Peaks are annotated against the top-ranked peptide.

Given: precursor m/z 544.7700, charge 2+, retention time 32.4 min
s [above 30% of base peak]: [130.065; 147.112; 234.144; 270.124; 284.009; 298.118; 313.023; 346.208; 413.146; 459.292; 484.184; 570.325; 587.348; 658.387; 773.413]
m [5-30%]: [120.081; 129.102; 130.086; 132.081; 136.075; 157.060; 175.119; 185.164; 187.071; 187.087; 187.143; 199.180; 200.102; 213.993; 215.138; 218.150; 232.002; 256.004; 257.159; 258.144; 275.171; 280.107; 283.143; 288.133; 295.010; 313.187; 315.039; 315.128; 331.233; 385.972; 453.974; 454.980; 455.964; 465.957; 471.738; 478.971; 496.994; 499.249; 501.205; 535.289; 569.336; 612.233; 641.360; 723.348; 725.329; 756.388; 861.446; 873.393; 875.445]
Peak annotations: 773.413 [y7]; 413.146 [b3-18]; 459.292 [y4]; 298.118 [b2-18]; 346.208 [y3]; 658.387 [y6]; 147.112 [y1]; 570.325 [y5-17]; 484.184 [b4-18]; 587.348 [y5]; 288.133 [a2]; 129.102 [y1-18]; 258.144 [y2-17]; 275.171 [y2]; 315.128 [int. DAQ]; 200.102 [int. AQ]; 130.086 [y1-17]; 725.329 [b6-18]; 187.071 [int. DA]; 313.187 [int. AQL]; 257.159 [y2-18]; 756.388 [y7-17]; 641.360 [y6-17]; 471.738 [y8-17^2]; 501.205 [int. WDAQ]
ID: EWDAQLAQK [confident, 99%]
Modified residues: none | Calculated mass: 1087.5298 Da | Mass error: -4.0 ppm | Intensity explained: 53% | Backbone bonds with an ion: 7 of 8 | Neutral mass: 1087.525 Da | Order not shown by the fragments: E1-W2

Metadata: The sample was sourced from Homo sapiens. These are HCD spectra.